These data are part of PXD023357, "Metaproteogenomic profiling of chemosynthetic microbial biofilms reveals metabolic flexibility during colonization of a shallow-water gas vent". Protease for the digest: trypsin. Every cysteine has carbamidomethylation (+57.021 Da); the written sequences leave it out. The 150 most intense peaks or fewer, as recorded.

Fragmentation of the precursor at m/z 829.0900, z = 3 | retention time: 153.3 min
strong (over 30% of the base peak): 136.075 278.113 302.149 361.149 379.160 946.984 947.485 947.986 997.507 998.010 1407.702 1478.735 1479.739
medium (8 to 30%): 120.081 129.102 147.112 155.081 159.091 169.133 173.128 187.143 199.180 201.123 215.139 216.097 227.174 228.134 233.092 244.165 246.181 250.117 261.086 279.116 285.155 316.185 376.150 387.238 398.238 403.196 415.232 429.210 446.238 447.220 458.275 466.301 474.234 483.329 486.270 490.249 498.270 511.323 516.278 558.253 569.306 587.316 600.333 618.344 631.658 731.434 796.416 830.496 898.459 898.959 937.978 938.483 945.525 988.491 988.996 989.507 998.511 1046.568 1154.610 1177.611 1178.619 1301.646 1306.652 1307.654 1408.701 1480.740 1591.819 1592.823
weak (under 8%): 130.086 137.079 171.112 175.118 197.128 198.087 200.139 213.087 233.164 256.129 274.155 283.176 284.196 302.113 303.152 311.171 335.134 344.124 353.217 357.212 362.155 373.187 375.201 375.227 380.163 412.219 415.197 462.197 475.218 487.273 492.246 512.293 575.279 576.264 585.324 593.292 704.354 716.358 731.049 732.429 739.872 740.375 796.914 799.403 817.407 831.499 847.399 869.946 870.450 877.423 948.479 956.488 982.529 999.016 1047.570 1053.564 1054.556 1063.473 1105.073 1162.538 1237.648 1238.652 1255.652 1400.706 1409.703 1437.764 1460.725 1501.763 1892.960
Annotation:
y1 +K	147.112
y2 +V	246.181
y3 +E	375.227
y4 +D	490.249
y5 +K	618.344
y6 +L	731.434
y8 +DV	945.525
y9 +T	1046.568
y10 +M	1177.611
y11 +E	1306.652
y12 +T	1407.702
y12++	704.354
y13 +A	1478.735
y13++	739.872
y14 +I	1591.819
y14++	796.416
y15++ +F	869.946
y16++ +G	898.459
y17 +P	1892.960
y17++	946.984
y18++ +T	997.507
b2 +YN	278.113
b3 +T	379.160
b4 +I	492.246
b5 +T	593.292
y1-H2O	129.102
y1-NH3	130.086
y3-H2O	357.212
y5-H2O	600.333
y13-H2O	1460.725
y17-H2O++	937.978
b2-NH3	261.086
b3-H2O	361.149
b4-H2O	474.234
b4-NH3	475.218
b5-H2O	575.279
b5-NH3	576.264
a2	250.117
internal-PG	155.081
internal-TI-CO	187.143
internal-TI-H2O	197.128
internal-NT-H2O	198.087
internal-TI	215.139
internal-NT	216.097
internal-TPG	256.129
internal-PGF	302.149
internal-TIT	316.185
internal-TPGF	403.196
internal-PGFI	415.232
internal-PGFIA	486.270
internal-PGFIAT	587.316
imm F	120.081
imm Y	136.075
imm Y 13C	137.079
b2 13C	279.116
internal-PGF 13C	303.152
b3-H2O 13C	362.155
b3 13C	380.163
internal-PGFIA 13C	487.273
y13++ 13C	740.375
y14++ 13C	796.914
y15++ 13C	870.450
y16++ 13C	898.959
y17-H2O++ 13C	938.483
y17++ 13C	947.485
y17++ 13C2	947.986
y18++ 13C	998.010
y18++ 13C2	998.511
y18++ 13C3	999.016
y9 13C	1047.570
y10 13C	1178.619
y11 13C	1307.654
y12 13C	1408.701
y12 13C2	1409.703
y13 13C	1479.739
y13 13C2	1480.740
y14 13C	1592.823
Peptide: YNTITPGFIATEMTDVLKDEVK
Match confidence: secure
Chemical formula: C111H177N25O37S; Explained intensity: 70%; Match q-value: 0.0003; Observed mass: 2484.248 Da; Order not shown by the fragments: Y1-N2, D15-V16